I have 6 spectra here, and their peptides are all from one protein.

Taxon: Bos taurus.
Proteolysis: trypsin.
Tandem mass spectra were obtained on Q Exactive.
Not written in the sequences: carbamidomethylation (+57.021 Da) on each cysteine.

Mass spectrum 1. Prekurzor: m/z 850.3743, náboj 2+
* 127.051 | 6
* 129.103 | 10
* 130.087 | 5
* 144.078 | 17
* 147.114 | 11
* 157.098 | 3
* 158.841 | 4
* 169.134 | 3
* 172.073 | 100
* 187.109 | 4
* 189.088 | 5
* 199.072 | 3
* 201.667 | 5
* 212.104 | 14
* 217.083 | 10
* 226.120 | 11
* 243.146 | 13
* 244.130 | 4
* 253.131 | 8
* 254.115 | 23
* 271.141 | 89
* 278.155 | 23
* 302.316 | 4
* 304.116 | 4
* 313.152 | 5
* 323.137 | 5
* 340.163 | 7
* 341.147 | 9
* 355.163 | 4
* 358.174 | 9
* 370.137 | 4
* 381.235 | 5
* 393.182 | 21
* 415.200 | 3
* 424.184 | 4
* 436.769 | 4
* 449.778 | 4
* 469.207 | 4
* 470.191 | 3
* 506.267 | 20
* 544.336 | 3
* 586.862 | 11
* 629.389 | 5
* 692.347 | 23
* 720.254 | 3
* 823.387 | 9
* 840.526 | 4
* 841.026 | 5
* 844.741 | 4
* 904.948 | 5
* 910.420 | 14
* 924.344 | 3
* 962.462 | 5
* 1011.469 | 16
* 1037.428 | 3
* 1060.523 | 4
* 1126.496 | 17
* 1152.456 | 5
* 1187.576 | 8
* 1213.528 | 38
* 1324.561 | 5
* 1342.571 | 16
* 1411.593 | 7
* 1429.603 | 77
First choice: NGVSESDTSMWLDMK
P(correct): 99%
Interpreted peaks: 129.103 -> y1-H2O; 130.087 -> y1-NH3; 144.078 -> a2; 147.114 -> y1; 157.098 -> int(GV); 172.073 -> b2; 187.109 -> int(VS); 189.088 -> int(TS); 199.072 -> int(SE-H2O); 217.083 -> int(SE); 226.120 -> int(GVS-H2O); 243.146 -> a3; 244.130 -> int(GVS); 253.131 -> b3-H2O; 254.115 -> b3-NH3; 271.141 -> b3; 278.155 -> y2; 304.116 -> int(SES); 340.163 -> b4-H2O; 341.147 -> b4-NH3; 358.174 -> b4; 393.182 -> y3; 415.200 -> int(WLD); 469.207 -> b5-H2O; 470.191 -> b5-NH3; 506.267 -> y4; 692.347 -> y5; 823.387 -> y6; 910.420 -> y7; 1011.469 -> y8; 1126.496 -> y9; 1213.528 -> y10; 1324.561 -> y11-H2O; 1342.571 -> y11; 1411.593 -> y12-H2O; 1429.603 -> y12

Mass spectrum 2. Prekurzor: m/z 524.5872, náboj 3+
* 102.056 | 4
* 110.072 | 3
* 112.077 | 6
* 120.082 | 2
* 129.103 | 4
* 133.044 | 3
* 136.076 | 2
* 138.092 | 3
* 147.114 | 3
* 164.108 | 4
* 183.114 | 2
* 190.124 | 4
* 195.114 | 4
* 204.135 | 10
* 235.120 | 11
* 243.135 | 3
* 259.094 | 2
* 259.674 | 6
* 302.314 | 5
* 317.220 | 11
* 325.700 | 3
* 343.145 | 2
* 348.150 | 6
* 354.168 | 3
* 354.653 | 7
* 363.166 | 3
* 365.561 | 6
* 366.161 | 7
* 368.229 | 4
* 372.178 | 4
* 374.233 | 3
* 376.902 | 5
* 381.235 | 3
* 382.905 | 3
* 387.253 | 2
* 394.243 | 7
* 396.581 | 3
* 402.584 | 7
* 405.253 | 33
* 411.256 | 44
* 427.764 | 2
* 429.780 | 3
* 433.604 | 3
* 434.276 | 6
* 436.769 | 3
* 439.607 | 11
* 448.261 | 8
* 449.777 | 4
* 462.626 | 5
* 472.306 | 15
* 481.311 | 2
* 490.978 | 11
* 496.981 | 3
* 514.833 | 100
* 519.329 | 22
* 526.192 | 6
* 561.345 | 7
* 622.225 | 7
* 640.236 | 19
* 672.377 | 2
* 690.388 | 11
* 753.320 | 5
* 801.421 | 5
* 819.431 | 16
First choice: HPMCNIEELMLGK
P(correct): 99%
Interpreted peaks: 102.056 -> immonium E; 110.072 -> immonium H; 129.103 -> y1-H2O; 133.044 -> immonium C(cam); 147.114 -> y1; 204.135 -> y2; 235.120 -> b2; 317.220 -> y3; 348.150 -> b3-H2O; 354.168 -> int(IEE-H2O); 366.161 -> b3; 372.178 -> int(IEE); 448.261 -> y4; 526.192 -> b4; 561.345 -> y5; 622.225 -> b5-H2O; 640.236 -> b5; 672.377 -> y6-H2O; 690.388 -> y6; 753.320 -> b6; 801.421 -> y7-H2O; 819.431 -> y7

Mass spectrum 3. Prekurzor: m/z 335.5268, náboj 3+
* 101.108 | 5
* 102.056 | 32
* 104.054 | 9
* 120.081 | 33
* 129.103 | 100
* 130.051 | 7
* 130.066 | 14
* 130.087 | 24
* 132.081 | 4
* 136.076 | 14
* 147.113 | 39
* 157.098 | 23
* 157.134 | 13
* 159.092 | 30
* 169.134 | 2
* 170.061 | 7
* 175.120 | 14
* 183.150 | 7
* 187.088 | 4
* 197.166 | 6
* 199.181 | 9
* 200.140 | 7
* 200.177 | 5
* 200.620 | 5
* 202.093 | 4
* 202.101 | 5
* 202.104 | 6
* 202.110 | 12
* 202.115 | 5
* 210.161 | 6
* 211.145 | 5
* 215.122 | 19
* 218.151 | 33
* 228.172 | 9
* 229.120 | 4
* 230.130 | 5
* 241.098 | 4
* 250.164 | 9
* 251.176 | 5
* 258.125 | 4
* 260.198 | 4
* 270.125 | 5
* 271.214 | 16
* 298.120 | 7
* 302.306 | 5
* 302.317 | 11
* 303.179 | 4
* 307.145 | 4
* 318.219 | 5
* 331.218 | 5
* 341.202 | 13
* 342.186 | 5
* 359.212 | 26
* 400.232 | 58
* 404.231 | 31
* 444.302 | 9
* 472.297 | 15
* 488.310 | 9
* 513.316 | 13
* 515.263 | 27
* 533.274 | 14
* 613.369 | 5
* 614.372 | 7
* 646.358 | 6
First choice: KVMLEWAK
P(correct): 99%
Interpreted peaks: 101.108 -> a1; 102.056 -> immonium E; 104.054 -> immonium M; 129.103 -> y1-H2O; 130.087 -> y1-NH3; 147.113 -> y1; 159.092 -> immonium W; 200.140 -> y2-H2O; 200.177 -> a2; 210.161 -> b2-H2O; 211.145 -> b2-NH3; 218.151 -> y2; 228.172 -> b2; 331.218 -> a3; 341.202 -> b3-H2O; 342.186 -> b3-NH3; 359.212 -> b3; 404.231 -> y3; 444.302 -> a4; 472.297 -> b4; 515.263 -> y4-H2O; 533.274 -> y4; 646.358 -> y5

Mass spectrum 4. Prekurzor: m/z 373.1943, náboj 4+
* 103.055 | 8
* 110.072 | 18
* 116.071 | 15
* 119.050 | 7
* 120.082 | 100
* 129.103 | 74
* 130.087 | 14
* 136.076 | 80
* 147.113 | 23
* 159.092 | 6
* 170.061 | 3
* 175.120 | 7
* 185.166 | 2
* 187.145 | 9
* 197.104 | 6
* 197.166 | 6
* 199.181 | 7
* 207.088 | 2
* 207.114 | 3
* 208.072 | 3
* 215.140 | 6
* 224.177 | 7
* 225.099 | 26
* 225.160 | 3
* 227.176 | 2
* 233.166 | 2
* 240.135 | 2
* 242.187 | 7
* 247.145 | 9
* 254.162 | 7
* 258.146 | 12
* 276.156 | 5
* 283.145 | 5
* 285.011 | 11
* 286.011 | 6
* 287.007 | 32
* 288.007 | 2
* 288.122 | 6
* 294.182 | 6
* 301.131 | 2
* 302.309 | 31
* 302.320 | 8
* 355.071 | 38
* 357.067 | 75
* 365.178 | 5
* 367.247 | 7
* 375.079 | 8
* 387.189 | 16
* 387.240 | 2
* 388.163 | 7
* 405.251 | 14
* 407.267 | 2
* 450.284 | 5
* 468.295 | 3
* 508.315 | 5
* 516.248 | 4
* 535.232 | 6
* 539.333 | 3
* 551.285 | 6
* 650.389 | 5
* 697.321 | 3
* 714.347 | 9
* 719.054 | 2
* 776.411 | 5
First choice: KLYFSHYFQEK
P(correct): 99%
Interpreted peaks: 110.072 -> immonium H; 120.082 -> immonium F; 129.103 -> y1-H2O; 130.087 -> y1-NH3; 136.076 -> immonium Y; 147.113 -> y1; 224.177 -> b2-H2O; 225.160 -> b2-NH3; 242.187 -> b2; 258.146 -> y2-H2O; 276.156 -> y2; 387.189 -> y3-NH3; 387.240 -> b3-H2O; 388.163 -> int(SHY); 405.251 -> b3; 535.232 -> int(YFSH); 551.285 -> y4; 697.321 -> y5-NH3; 714.347 -> y5; 776.411 -> b6

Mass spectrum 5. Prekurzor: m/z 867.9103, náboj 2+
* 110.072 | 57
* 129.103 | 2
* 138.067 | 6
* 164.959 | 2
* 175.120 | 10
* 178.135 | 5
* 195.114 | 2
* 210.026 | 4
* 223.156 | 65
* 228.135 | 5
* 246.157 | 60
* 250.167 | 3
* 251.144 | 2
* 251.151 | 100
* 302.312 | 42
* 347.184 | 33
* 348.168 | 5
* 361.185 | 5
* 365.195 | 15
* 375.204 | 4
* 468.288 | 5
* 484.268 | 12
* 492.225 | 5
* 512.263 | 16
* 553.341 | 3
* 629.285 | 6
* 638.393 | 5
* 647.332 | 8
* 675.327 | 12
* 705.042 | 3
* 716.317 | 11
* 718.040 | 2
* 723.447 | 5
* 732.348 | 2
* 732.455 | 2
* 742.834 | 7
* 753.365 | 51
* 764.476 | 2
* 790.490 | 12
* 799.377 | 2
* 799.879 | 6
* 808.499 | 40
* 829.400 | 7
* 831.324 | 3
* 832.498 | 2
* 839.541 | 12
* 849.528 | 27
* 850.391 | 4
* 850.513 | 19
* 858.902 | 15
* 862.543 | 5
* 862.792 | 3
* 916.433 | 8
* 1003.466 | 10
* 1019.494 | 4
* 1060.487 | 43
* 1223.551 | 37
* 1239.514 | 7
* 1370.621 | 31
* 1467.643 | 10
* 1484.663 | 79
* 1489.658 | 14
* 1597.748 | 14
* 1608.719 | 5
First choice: HLNFYGSSLSHMDAR
P(correct): 99%
Interpreted peaks: 110.072 -> immonium H; 175.120 -> y1; 223.156 -> a2; 228.135 -> int(LN); 246.157 -> y2; 251.151 -> b2; 347.184 -> b3-H2O; 348.168 -> b3-NH3; 361.185 -> y3; 365.195 -> b3; 375.204 -> int(LNF); 484.268 -> a4; 492.225 -> y4; 512.263 -> b4; 629.285 -> y5; 647.332 -> a5; 675.327 -> b5; 716.317 -> y6; 732.348 -> b6; 742.834 -> y13^2; 799.377 -> y14^2; 829.400 -> y7; 858.902 -> p-H2O^2; 916.433 -> y8; 1003.466 -> y9; 1019.494 -> b9; 1060.487 -> y10; 1223.551 -> y11; 1370.621 -> y12; 1467.643 -> y13-NH3; 1484.663 -> y13; 1489.658 -> b13; 1597.748 -> y14

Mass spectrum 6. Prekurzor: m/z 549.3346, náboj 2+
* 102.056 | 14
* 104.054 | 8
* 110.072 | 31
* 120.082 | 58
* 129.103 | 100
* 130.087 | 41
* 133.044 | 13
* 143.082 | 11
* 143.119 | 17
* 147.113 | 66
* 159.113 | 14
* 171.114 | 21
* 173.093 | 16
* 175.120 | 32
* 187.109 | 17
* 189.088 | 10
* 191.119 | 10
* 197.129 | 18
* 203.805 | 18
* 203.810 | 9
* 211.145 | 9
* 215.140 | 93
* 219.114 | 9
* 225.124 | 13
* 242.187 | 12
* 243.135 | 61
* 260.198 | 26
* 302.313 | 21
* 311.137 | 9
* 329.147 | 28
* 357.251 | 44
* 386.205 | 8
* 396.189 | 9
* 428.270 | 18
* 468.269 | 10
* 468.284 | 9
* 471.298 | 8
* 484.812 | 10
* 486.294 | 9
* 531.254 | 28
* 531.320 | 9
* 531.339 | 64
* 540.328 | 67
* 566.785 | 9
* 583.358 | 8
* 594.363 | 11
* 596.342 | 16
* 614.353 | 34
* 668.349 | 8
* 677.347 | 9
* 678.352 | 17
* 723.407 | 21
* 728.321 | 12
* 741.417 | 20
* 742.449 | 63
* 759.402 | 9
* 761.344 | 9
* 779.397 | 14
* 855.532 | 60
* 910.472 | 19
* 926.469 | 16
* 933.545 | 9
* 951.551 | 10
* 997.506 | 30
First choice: ELLKQEPLK
P(correct): 99%
Interpreted peaks: 102.056 -> a1; 129.103 -> y1-H2O; 130.087 -> y1-NH3; 147.113 -> y1; 211.145 -> int(PL); 215.140 -> a2; 225.124 -> b2-H2O; 242.187 -> y2-H2O; 243.135 -> b2; 260.198 -> y2; 357.251 -> y3; 386.205 -> int(KQE); 428.270 -> y7^2; 468.284 -> y4-H2O; 484.812 -> y8^2; 486.294 -> y4; 540.328 -> p-H2O^2; 594.363 -> b5-H2O; 596.342 -> y5-H2O; 614.353 -> y5; 723.407 -> b6-H2O; 741.417 -> b6; 742.449 -> y6; 855.532 -> y7; 933.545 -> b8-H2O; 951.551 -> b8

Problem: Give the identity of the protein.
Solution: NACHT, LRR and PYD domains-containing protein 9 (NLRP9, Q288C4).

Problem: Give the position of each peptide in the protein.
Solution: ELLKQEPLK (28-36), KVMLEWAK (168-175), KLYFSHYFQEK (308-318), NGVSESDTSMWLDMK (422-436), HLNFYGSSLSHMDAR (694-708), HPMCNIEELMLGK (716-728).

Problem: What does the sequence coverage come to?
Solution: 7% (71 of 996 residues).